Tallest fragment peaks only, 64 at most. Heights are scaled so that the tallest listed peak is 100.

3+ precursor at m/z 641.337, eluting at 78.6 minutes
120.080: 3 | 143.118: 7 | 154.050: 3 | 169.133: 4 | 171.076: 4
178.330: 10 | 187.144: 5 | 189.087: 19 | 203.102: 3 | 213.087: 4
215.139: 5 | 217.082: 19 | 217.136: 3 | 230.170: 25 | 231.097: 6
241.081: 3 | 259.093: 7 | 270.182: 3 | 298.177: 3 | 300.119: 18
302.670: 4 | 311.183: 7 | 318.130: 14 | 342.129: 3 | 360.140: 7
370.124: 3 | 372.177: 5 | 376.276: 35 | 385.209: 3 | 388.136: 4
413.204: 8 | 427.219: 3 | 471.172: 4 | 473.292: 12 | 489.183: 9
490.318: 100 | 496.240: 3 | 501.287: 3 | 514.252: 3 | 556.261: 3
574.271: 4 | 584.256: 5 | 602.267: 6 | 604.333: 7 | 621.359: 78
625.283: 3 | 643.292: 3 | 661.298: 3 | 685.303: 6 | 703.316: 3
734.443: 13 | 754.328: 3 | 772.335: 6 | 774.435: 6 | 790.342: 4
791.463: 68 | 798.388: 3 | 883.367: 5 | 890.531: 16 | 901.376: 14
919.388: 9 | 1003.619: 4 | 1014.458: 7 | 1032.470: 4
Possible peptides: {"SETITEEELVGLMNK(tmt)": "99%"}
PTMs: a TMT 6/10/11-plex tag on K15
Formula: C79[13C]4H141N18[15N]O30S
Share of listed intensity explained: 86%
Bond coverage: 11 of 14
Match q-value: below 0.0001
Protein's organism: Homo sapiens
Precursor neutral mass: 1920.989 Da
Residues the ladder does not order: S1-E2, I4-E6
Annotated peaks: 376.276 is y1, 490.318 is y2, 621.359 is y3, 311.183 is y3++, 734.443 is y4, 791.463 is y5, 890.531 is y6, 1003.619 is y7, 217.082 is b2, 318.130 is b3, 661.298 is b6, 790.342 is b7, 919.388 is b8, 1032.470 is b9, 473.292 is y2-NH3, 604.333 is y3-NH3, 302.670 is y3-NH3++, 774.435 is y5-NH3, 300.119 is b3-H2O, 413.204 is b4-H2O, 514.252 is b5-H2O, 643.292 is b6-H2O, 772.335 is b7-H2O, 901.376 is b8-H2O, 1014.458 is b9-H2O, 189.087 is a2, 187.144 is internal TI-CO, 203.102 is internal ET-CO, 213.087 is internal ET-H2O, 215.139 is internal TI, 231.097 is internal ET, 241.081 is internal EE-H2O, 259.093 is internal EE, 270.182 is internal LVG, 342.129 is internal TEE-H2O, 360.140 is internal TEE, 370.124 is internal EEE-H2O, 372.177 is internal EEL, 388.136 is internal EEE, 489.183 is internal TEEE, 230.170 is intact tag

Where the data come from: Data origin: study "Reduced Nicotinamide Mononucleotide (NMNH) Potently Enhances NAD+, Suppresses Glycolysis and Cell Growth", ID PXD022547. In terms of species, the sample is from Homo sapiens. Recorded for this sample: material: cultured cells. Protease: trypsin. The spectra come from Orbitrap Fusion Lumos, and fragmentation was by HCD.